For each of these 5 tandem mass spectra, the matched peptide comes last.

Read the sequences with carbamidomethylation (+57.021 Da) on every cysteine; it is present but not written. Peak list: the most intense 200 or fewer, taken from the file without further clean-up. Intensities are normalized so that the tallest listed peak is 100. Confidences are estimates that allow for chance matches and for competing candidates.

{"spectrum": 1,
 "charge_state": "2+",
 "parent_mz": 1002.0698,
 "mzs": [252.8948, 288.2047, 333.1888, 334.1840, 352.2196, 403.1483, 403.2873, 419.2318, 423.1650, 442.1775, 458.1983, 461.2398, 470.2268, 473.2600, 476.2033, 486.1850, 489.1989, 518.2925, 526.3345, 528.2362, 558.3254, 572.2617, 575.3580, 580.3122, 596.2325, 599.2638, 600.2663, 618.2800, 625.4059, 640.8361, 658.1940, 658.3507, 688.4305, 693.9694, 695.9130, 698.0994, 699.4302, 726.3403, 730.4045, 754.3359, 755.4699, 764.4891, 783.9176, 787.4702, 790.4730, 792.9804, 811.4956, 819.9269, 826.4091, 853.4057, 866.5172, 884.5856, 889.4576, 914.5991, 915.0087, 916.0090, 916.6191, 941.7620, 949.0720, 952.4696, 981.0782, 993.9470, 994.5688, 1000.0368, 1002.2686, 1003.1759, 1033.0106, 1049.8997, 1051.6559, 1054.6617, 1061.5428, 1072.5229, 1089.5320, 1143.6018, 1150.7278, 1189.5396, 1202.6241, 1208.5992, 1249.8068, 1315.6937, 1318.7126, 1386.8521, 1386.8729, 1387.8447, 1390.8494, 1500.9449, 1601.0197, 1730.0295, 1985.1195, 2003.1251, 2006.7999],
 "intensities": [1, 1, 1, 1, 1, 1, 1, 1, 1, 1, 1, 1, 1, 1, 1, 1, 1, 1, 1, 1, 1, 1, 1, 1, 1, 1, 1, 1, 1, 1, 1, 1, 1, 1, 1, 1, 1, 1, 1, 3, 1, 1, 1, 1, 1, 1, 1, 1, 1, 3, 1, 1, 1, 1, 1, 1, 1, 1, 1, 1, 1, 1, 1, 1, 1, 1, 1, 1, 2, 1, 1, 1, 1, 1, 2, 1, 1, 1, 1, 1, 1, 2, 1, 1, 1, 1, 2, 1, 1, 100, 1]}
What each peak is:
y2 288.2047
b4 403.1483
b5-H2O 486.1850
y9^2+ 526.3345
y5-NH3 558.3254
y5 575.3580
b6-H2O 599.2638
y11^2+ 625.4059
b12^2+ 658.3507
y6 688.4305
a7 726.3403
b7 754.3359
b8 853.4057
y8 914.5991
b17^2+ 915.0087
b9 952.4696
y9 1051.6559
b10 1089.5320
y10 1150.7278
b11 1202.6241
y11 1249.8068
b12 1315.6937
y12 1386.8521
y12 isotope 1387.8447
y15 1730.0295
parent 2003.1251
ID: SADETIHVVHLILSSLLR (0.90)
Backbone bonds with an ion: 12 of 17 | Neutral mass: 2002.125 Da

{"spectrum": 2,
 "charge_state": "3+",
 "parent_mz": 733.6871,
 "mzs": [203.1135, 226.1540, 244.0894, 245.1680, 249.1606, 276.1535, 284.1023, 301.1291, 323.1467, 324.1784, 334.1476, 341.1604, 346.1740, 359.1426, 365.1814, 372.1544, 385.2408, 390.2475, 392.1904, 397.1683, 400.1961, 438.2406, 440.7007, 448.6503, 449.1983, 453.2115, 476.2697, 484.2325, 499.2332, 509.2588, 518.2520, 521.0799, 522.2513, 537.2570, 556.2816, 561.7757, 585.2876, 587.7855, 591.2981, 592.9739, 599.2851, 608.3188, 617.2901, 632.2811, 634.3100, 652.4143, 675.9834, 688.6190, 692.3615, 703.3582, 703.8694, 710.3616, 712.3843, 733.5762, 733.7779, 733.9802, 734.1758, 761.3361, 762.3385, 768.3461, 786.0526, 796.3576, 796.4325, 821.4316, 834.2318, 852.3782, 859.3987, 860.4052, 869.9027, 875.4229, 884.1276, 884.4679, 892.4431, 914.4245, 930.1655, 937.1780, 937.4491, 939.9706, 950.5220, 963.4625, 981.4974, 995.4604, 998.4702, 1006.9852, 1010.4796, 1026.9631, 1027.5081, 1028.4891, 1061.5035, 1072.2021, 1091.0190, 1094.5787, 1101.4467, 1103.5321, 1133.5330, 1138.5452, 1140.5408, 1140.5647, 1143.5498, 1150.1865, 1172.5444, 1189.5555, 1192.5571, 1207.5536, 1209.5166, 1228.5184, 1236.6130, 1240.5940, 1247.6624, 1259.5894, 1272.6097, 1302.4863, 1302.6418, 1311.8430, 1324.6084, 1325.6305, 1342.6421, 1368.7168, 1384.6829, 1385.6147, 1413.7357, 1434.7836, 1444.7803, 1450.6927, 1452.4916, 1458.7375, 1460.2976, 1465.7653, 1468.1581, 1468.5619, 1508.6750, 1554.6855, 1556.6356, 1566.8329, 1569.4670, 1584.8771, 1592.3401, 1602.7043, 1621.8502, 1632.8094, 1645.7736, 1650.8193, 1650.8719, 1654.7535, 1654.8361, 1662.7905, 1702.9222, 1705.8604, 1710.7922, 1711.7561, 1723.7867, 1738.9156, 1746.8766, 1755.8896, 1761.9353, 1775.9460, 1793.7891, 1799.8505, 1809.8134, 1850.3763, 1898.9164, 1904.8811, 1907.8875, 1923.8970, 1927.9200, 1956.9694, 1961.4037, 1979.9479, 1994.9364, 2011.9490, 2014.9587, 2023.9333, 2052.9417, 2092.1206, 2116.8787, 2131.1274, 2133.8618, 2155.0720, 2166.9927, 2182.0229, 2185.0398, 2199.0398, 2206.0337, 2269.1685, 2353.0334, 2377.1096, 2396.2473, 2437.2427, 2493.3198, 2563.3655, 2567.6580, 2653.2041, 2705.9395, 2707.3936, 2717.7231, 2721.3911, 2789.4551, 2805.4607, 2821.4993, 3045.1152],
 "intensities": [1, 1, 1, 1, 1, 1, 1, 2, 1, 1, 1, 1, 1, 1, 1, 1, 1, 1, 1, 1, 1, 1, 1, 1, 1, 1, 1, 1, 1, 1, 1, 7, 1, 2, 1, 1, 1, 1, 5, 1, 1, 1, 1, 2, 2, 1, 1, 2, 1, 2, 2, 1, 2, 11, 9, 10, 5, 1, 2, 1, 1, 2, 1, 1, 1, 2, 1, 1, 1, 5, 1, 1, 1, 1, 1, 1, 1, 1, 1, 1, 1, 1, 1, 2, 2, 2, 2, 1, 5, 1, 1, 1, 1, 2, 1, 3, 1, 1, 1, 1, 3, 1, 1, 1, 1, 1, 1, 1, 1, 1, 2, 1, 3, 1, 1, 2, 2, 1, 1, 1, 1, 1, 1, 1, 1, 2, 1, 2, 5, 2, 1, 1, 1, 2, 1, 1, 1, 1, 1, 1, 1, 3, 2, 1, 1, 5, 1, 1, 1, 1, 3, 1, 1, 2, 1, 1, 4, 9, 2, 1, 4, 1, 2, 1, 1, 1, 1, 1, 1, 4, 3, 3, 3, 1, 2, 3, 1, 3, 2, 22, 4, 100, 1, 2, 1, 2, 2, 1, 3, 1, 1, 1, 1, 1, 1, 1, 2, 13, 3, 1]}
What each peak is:
y2 276.1535
b2-NH3 284.1023
b2 301.1291
b3 400.1961
b7^2+ 449.1983
internal HDSI 453.2115
y4 476.2697
a4 509.2588
y8-H2O^2+ 522.2513
b4 537.2570
y5 591.2981
b6 796.3576
y7 875.4229
y16-NH3^2+ 998.4702
y16^2+ 1006.9852
b8 1010.4796
b16^2+ 1026.9631
y8 1061.5035
b9 1138.5452
y9-NH3 1172.5444
y9 1189.5555
y10 1302.6418
b10 1324.6084
y13-NH3 1645.7736
y13 1662.7905
b13 1723.7867
b14-NH3 1793.7891
y14 1799.8505
y15 1898.9164
b15 1923.8970
y16-H2O 1994.9364
b16 2052.9417
parent 2199.0398
ID: WNVHCVTLQWFHDSIEK (0.99)
Backbone bonds with an ion: 13 of 16 | Neutral mass: 2198.039 Da

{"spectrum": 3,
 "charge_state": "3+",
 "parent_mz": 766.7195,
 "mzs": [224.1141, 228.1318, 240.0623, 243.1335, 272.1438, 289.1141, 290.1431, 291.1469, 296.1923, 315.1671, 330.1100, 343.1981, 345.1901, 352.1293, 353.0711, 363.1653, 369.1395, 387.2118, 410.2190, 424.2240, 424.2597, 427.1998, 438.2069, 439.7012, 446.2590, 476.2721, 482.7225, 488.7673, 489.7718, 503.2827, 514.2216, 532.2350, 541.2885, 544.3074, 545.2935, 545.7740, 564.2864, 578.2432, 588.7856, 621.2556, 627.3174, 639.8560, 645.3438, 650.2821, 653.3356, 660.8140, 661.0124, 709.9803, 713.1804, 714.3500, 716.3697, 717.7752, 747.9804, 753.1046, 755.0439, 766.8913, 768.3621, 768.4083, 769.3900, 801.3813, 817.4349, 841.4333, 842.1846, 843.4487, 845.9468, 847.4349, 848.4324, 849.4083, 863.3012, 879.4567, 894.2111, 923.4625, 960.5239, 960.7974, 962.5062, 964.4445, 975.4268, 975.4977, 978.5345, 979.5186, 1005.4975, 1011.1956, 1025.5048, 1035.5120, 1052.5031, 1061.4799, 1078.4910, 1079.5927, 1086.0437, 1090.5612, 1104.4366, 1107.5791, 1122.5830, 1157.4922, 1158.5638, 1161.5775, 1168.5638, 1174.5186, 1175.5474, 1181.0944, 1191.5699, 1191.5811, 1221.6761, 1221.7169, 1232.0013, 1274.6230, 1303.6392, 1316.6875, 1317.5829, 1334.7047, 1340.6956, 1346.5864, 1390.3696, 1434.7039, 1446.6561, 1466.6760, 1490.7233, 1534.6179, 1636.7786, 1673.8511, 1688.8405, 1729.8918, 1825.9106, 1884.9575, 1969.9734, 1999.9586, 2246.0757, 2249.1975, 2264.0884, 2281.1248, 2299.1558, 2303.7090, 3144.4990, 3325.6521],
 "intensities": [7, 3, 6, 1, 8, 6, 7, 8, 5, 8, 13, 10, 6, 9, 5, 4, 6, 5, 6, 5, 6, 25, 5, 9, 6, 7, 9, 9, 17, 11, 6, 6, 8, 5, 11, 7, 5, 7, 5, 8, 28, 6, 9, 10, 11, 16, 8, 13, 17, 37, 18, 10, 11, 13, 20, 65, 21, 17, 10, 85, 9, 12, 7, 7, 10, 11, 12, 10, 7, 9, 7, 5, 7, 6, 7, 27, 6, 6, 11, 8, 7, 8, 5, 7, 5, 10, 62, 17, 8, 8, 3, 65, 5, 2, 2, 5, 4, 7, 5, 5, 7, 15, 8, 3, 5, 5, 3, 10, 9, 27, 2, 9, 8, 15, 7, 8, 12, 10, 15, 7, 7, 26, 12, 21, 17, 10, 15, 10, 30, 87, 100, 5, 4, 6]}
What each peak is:
y2 290.1431
b9-H2O^2+ 424.2240
y3 427.1998
y8^2+ 482.7225
b10^2+ 489.7718
b11-H2O^2+ 545.2935
b11-NH3^2+ 545.7740
y5 627.3174
b7-NH3 650.2821
y11^2+ 660.8140
y6 714.3500
y7 801.3813
b9-H2O 847.4349
b9-NH3 848.4324
b10-H2O 960.5239
y8 964.4445
b10 978.5345
y9-NH3 1061.4799
y9 1078.4910
b11-NH3 1090.5612
b11 1107.5791
y10 1191.5699
b13-H2O 1316.6875
b13 1334.7047
y15 1688.8405
y16 1825.9106
y18 1969.9734
ID: QSLGSHGVVLEINYSSSIHDR (0.99)
Backbone bonds with an ion: 12 of 20 | Neutral mass: 2297.137 Da

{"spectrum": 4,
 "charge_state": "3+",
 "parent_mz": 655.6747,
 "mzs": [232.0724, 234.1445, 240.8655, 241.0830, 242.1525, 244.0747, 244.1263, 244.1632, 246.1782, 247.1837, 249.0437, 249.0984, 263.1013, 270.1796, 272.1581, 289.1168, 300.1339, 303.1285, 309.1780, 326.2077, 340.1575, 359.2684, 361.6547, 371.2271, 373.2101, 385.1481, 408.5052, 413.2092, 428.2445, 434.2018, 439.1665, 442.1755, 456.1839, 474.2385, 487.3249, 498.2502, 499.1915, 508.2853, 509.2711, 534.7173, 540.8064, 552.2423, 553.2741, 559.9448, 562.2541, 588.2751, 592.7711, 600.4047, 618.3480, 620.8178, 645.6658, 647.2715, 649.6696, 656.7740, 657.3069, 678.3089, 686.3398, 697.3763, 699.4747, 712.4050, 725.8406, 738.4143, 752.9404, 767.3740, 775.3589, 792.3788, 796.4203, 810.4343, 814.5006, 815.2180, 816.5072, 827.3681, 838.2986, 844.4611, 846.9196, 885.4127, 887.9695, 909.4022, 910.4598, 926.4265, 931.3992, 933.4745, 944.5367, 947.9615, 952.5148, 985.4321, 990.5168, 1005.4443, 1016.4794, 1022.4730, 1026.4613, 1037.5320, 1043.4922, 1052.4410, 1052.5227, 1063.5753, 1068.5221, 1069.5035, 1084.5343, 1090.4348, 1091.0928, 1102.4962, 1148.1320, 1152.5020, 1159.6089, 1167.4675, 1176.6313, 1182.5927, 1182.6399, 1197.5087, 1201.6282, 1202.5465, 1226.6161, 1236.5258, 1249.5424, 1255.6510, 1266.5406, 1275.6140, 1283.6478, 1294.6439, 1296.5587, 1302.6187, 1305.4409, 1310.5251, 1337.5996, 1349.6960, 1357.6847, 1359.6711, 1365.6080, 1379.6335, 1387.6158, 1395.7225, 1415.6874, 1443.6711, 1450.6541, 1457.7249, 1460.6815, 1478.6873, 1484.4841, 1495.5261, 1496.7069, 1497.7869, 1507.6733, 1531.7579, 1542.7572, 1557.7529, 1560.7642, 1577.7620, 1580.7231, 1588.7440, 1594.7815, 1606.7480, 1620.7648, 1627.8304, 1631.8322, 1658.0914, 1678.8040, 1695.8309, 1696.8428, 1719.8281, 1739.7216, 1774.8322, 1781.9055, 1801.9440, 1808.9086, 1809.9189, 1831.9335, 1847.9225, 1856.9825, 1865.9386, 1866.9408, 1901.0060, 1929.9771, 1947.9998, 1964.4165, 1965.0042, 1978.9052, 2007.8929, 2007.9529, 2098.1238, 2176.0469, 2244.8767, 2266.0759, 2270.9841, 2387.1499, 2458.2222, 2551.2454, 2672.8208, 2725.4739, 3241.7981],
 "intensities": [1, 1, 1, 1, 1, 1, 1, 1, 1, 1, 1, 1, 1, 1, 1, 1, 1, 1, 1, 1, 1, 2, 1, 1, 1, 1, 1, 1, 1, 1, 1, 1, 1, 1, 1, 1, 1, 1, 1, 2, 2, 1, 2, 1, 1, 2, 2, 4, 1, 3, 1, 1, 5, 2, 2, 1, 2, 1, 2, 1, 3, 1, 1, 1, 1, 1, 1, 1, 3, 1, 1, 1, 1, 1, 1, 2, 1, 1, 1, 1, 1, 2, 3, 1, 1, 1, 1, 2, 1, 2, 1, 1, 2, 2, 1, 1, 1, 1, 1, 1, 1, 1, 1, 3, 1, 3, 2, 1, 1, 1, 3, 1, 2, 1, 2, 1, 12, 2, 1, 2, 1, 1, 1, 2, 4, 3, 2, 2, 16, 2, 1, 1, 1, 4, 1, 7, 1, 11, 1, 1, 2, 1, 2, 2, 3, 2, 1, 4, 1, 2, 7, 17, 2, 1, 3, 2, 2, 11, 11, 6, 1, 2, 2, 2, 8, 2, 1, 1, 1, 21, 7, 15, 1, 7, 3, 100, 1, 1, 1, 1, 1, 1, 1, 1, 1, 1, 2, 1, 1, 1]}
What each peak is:
y4^2+ 244.1632
y2 246.1782
y2 isotope 247.1837
b3 270.1796
internal GLT 272.1581
internal THT 340.1575
y3 359.2684
b4 371.2271
b8-H2O^2+ 434.2018
y4 487.3249
b5 508.2853
y9^2+ 540.8064
y5 600.4047
parent-H2O^3+ 649.6696
y6 699.4747
y7 814.5006
b8 885.4127
y16^2+ 933.4745
b9 1022.4730
y9-NH3 1063.5753
b11-CH4SO 1202.5465
b11 1266.5406
b12 1365.6080
y12 1457.7249
b13-H2O 1460.6815
b13 1478.6873
b14-CH4SO 1542.7572
y13-NH3 1577.7620
b14-H2O 1588.7440
y13 1594.7815
b14 1606.7480
y14-CH4SO 1631.8322
y14-NH3 1678.8040
y14 1695.8309
y14 isotope 1696.8428
b15 1719.8281
y16-CH4SO 1801.9440
y15 1808.9086
y15 isotope 1809.9189
y16-H2O 1847.9225
y16 1865.9386
y16 isotope 1866.9408
parent 1965.0042
ID: VGLTHTM[Oxidation]EHEDVIQIVK (0.99)
Backbone bonds with an ion: 13 of 16 | Neutral mass: 1964.002 Da

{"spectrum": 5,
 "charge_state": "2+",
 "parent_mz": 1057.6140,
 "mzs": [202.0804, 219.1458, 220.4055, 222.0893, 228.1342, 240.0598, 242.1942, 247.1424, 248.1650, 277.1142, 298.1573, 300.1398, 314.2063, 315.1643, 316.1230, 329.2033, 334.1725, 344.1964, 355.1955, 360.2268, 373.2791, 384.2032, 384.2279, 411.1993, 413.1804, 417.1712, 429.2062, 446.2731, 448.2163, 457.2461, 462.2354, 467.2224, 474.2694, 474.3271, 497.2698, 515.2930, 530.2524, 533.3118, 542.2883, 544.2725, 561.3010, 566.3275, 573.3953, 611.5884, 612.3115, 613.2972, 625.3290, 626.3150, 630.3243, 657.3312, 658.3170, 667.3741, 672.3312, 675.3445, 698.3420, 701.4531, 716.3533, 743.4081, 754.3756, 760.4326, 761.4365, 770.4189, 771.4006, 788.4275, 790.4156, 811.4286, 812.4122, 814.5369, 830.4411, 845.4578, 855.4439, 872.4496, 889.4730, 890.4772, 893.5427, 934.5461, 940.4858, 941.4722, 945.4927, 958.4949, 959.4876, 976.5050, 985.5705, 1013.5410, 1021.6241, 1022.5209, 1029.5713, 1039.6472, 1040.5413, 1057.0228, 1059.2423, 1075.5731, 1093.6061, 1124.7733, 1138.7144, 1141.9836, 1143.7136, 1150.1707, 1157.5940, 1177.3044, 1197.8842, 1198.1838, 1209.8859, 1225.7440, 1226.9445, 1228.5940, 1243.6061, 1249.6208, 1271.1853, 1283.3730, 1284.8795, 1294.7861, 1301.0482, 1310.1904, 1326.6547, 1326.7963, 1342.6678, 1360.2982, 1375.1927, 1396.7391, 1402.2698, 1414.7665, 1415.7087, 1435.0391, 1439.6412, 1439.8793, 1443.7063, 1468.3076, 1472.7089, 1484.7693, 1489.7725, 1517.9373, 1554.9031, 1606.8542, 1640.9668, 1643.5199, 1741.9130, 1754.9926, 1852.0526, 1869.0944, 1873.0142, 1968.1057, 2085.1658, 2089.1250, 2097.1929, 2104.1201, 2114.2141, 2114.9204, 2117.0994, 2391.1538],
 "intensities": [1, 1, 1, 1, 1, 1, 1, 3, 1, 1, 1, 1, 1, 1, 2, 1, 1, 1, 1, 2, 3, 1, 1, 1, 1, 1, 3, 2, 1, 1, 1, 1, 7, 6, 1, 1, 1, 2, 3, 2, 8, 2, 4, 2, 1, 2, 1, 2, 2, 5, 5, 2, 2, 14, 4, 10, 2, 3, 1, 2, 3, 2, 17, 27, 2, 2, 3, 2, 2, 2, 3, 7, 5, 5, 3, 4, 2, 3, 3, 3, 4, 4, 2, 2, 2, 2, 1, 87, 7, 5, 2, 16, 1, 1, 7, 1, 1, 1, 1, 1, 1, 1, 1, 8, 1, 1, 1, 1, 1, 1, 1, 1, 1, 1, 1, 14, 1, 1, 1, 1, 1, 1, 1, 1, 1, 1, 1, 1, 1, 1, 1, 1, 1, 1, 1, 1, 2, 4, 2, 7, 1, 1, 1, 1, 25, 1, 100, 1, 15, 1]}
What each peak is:
internal NS 202.0804
a2 219.1458
internal LN 228.1342
b2 247.1424
internal VTL 314.2063
internal LNS 315.1643
internal NSN 316.1230
b3 360.2268
y3 373.2791
internal LNSN 429.2062
a4 446.2731
b4-NH3 457.2461
b4 474.2694
y4 474.3271
b5-NH3 544.2725
b5 561.3010
internal PQIQV 566.3275
y5 573.3953
b6-H2O 657.3312
b6-NH3 658.3170
internal PQIQVT 667.3741
b6 675.3445
y6 701.4531
a7 760.4326
b7-H2O 770.4189
b7-NH3 771.4006
b7 788.4275
y7 814.5369
b8-NH3 872.4496
b8 889.4730
b8 isotope 890.4772
y17^2+ 934.5461
b9-H2O 958.4949
b9-NH3 959.4876
b9 976.5050
y9 1039.6472
b10 1075.5731
y10 1138.7144
y11 1225.7440
y12 1326.7963
b13-NH3 1396.7391
y13 1439.8793
y16 1754.9926
b18 1968.1057
parent 2114.2141
ID: FVLNSNITSVPQIQVTLLK (0.99)
Backbone bonds with an ion: 15 of 18 | Neutral mass: 2113.213 Da

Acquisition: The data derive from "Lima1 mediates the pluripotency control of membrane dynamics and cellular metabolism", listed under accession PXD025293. In terms of species, the sample is from Mus musculus. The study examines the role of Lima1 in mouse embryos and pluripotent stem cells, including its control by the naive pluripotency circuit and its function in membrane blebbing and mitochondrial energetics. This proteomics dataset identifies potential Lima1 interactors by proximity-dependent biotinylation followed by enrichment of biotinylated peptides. The sample was digested using trypsin. These spectra were measured on timsTOF Pro. Peaks come from MaxQuant's processed lists, in which most multiply charged fragments are given as 1+.